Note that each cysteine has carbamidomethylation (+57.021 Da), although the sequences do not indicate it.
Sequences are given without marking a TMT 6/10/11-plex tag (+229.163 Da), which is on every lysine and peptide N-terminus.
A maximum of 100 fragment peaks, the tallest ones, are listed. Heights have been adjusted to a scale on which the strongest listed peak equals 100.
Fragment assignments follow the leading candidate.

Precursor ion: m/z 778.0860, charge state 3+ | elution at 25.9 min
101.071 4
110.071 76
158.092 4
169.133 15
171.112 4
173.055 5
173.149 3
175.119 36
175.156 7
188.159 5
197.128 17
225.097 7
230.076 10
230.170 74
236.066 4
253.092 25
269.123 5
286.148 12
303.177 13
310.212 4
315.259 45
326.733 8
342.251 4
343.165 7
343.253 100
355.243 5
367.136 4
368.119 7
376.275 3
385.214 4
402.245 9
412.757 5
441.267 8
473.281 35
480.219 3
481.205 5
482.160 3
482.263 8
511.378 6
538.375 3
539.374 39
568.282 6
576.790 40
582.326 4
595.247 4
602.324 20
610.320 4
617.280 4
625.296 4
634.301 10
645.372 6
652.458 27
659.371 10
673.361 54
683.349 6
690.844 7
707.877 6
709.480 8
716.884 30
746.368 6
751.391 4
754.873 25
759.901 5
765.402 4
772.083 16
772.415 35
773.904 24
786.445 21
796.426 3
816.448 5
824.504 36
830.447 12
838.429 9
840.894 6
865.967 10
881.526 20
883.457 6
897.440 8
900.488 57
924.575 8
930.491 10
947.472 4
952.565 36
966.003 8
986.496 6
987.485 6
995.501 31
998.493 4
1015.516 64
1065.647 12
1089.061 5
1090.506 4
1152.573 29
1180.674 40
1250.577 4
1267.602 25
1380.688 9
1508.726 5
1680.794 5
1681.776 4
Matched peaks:
175.12,y1 +R
303.18,y2 +Q
402.25,y3 +V
473.28,y4 +A
602.32,y5 +E
673.36,y6 +A
786.45,y7 +L
900.49,y8 +N
1015.52,y9 +D
1152.57,y10 +H
576.79,y10++
1267.60,y11 +D
634.30,y11++
1380.69,y12 +L
690.84,y12++
754.87,y14++ +GA
1680.79,y16 +GD
840.89,y16++
897.44,y17++ +L
995.50,y19++ +PV
343.25,b1 +L
539.37,b3 +PV
652.46,b4 +L
709.48,b5 +G
824.50,b6 +D
881.53,b7 +G
952.57,b8 +A
1065.65,b9 +L
1180.67,b10 +D
659.37,b11++ +H
716.88,b12++ +D
773.90,b13++ +N
830.45,b14++ +L
865.97,b15++ +A
930.49,b16++ +E
966.00,b17++ +A
158.09,y1-NH3
286.15,y2-NH3
385.21,y3-NH3
883.46,y8-NH3
998.49,y9-NH3
568.28,y10-NH3++
1250.58,y11-NH3
625.30,y11-H2O++
746.37,y14-NH3++
986.50,y19-H2O++
707.88,b12-H2O++
315.26,a1
511.38,a3
924.58,a8
772.08,precursor-H2O+++
772.42,precursor-NH3+++
169.13,int. PV-CO
171.11,int. LG
173.06,int. GD
197.13,int. PV
225.10,int. DH-CO
230.08,int. DN
253.09,int. DH
310.21,int. PVL
367.14,int. HDN
368.12,int. DHD
480.22,int. HDNL
481.21,int. LDHD
482.16,int. DHDN
482.26,int. PVLGD
101.07,Imm-Q
110.07,Imm-H
230.17,tag ion
Leading candidate: LPVLGDGALDHDNLAEAVQR, confident, 99%
PTMs: only the fixed ones
Formula: C98[13C]4H167N28[15N]O33
Calculated mass: 2331.2386 Da
Error: -1.0 ppm
Bond coverage: 18 of 19
Measured neutral mass: 2331.236 Da
Order not fixed by the main ion series: P2-V3

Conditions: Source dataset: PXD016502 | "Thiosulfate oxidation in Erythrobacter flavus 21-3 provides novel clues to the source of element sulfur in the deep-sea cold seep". Taxon: Qipengyuania flava. The sample: strain: 21-3; genome: CP032228; material: cells; genotype: wild type; medium: 2216E marine broth in artificial seawater. The protease used was trypsin. These are HCD spectra acquired on Q Exactive Plus.